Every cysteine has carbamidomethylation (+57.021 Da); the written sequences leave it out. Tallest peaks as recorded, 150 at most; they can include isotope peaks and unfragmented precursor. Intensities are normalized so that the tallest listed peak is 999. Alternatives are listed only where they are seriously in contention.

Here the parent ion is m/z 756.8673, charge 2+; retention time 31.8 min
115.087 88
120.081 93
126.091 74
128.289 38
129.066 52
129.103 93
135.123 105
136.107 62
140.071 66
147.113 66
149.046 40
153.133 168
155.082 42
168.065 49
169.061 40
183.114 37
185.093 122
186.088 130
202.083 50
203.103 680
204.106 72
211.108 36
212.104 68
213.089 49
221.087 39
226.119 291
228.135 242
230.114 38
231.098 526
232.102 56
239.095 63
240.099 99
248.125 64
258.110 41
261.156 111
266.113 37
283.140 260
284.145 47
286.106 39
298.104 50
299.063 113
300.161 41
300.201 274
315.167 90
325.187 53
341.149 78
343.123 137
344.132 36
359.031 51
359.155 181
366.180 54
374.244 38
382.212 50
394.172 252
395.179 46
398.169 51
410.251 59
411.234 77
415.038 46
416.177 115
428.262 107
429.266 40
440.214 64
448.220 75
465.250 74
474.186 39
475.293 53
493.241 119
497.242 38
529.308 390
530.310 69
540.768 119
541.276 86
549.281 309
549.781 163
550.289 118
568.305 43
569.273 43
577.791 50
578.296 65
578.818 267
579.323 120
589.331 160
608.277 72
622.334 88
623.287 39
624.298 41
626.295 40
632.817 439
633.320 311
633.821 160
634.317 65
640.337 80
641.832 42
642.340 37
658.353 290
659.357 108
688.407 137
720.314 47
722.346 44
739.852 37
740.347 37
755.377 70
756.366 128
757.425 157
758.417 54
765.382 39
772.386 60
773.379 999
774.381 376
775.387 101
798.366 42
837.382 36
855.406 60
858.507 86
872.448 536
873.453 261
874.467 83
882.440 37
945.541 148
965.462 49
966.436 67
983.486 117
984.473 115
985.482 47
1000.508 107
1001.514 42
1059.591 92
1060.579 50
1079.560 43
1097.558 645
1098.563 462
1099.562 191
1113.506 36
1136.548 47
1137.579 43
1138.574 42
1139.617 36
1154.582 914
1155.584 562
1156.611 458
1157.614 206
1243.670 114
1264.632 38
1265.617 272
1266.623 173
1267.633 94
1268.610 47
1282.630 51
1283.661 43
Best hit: TEQGPQVDETQFK(+6.02)
ID confidence: 0.99
Modifications: a heavy SILAC label on K13; Precursor mass error: +0.1 ppm; Matched intensity: 67%; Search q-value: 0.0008; Organism: Mus musculus; Residues the ladder does not order: T1-E2
Explained peaks: 120.081 imm. F | 135.123 y1-H2O | 136.107 y1-NH3 | 153.133 y1 | 155.082 internal GP | 186.088 internal QG | 203.103 a2 | 204.106 a2 iso1 | 212.104 internal TQ-H2O | 213.089 b2-H2O | 226.119 internal PQ | 228.135 internal QV | 230.114 internal TQ | 231.098 b2 | 232.102 b2 iso1 | 240.099 internal EQ-H2O | 258.110 internal EQ | 283.140 internal QGP | 284.145 internal QGP iso1 | 300.201 y2 | 325.187 internal PQV | 341.149 b3-H2O | 359.155 b3 | 382.212 internal GPQV | 398.169 b4-H2O | 410.251 y3-H2O | 411.234 y3-NH3 | 416.177 b4 | 428.262 y3 | 429.266 y3 iso1 | 440.214 internal PQVD | 474.186 internal DETQ | 529.308 y4 | 530.310 y4 iso1 | 540.768 y9-NH3++ | 549.281 y9++ | 549.781 y9++ iso1 | 569.273 y10-NH3++ | 577.791 y10++ | 578.296 y10++ iso1 | 623.287 b6-H2O | 632.817 y11-H2O++ | 633.320 y11-H2O++ iso1 | 633.821 y11-H2O++ iso2 | 634.317 y11-H2O++ iso3 | 640.337 y5-H2O | 658.353 y5 | 659.357 y5 iso1 | 722.346 b7-H2O | 773.379 y6 | 774.381 y6 iso1 | 775.387 y6 iso2 | 837.382 b8-H2O | 872.448 y7 | 873.453 y7 iso1 | 983.486 y8-NH3 | 1000.508 y8 | 1001.514 y8 iso1 | 1079.560 y9-H2O | 1097.558 y9 | 1098.563 y9 iso1 | 1099.562 y9 iso2 | 1154.582 y10 | 1155.584 y10 iso1 | 1264.632 y11-H2O | 1265.617 y11-NH3 | 1266.623 y11-NH3 iso1 | 1267.633 y11-NH3 iso2 | 1282.630 y11

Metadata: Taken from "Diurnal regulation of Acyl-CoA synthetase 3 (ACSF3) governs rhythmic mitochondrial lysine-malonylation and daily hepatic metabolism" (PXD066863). The specimen is from Mus musculus. Recorded for this sample: material: liver; genotype: Acsf3 knockdown (sh-Acsf3); time: 21 hour; extract: anti-malonyl-lysine antibody enrichment; spike-in: heavy SILAC liver reference mix. Enzymatic digestion was performed using trypsin. Instrument: Orbitrap Exploris 480; fragmentation: HCD.